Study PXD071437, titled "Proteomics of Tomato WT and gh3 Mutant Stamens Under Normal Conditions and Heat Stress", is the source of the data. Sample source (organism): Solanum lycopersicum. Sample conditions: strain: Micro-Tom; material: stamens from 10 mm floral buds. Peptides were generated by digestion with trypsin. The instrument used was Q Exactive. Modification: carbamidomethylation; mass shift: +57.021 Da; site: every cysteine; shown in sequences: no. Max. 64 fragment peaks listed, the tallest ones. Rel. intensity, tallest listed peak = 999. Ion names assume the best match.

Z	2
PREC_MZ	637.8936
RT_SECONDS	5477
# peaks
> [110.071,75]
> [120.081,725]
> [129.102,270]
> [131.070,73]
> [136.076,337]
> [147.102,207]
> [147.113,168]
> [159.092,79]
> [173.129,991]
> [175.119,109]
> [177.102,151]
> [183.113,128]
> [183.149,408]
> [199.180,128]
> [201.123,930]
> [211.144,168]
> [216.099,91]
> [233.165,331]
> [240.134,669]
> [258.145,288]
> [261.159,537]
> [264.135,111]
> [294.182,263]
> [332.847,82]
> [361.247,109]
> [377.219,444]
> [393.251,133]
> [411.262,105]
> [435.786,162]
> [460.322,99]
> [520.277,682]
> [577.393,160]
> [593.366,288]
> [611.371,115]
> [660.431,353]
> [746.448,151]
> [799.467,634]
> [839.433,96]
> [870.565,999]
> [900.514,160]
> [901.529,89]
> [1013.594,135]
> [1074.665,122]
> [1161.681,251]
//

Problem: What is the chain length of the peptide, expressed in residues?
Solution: It has 12 residues.

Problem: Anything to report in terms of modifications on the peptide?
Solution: None to report.

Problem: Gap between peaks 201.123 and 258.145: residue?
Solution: Gap: 57.022 | Match: glycine (G) | Residue mass: 57.021

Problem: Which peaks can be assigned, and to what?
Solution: 147.113 -> y1 | 361.247 -> y3 | 660.431 -> y6 | 870.565 -> y8 | 435.786 -> y8^2 | 1074.665 -> y10 | 1161.681 -> y11 | 201.123 -> b2 | 258.145 -> b3 | 129.102 -> y1-H2O | 183.113 -> b2-H2O | 240.134 -> b3-H2O | 173.129 -> a2 | 183.149 -> internal-PI-CO | 211.144 -> internal-PI | 411.262 -> internal-PISI | 120.081 -> immonium F

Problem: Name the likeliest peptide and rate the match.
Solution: ISGFPISIVTIK (90%)

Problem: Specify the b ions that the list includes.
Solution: b2 and b3.